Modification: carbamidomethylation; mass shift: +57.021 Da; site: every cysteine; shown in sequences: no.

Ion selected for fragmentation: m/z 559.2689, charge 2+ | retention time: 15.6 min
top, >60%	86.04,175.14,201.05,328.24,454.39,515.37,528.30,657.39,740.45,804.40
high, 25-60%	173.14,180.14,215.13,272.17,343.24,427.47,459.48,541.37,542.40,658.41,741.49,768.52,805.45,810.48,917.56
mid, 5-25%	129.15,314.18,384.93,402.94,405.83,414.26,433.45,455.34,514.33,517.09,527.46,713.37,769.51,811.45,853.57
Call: AEIM(+15.99)ENAAPR [very high]
Mods: oxidation on M4; Chemical formula: C45H76N14O17S; Explained intensity: 47%; Backbone bonds with an ion: 8 of 9; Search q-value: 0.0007; From protein: B-box zinc finger domain-containing protein (TGME49_271880, S8EYN4); Organism: Toxoplasma gondii; Observed mass: 1116.523 Da
Annotation: L/I immonium at 86.04; a2 at 173.14; y1 at 175.14; b2 at 201.05; y2 at 272.17; b3 at 314.18; y3 at 343.24; y7++ at 402.94; y4 at 414.26; y8++ at 459.48; y5 at 528.30; y6 at 657.39; y6 iso1 at 658.41; y7 at 804.40; y7 iso1 at 805.45; y8 at 917.56

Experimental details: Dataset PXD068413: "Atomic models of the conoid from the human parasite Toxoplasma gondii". Derived from Toxoplasma gondii. Proteins were subjected to digestion with trypsin. Instrument = Orbitrap Eclipse. Fragment masses are of low resolution, good to about 0.5 m/z.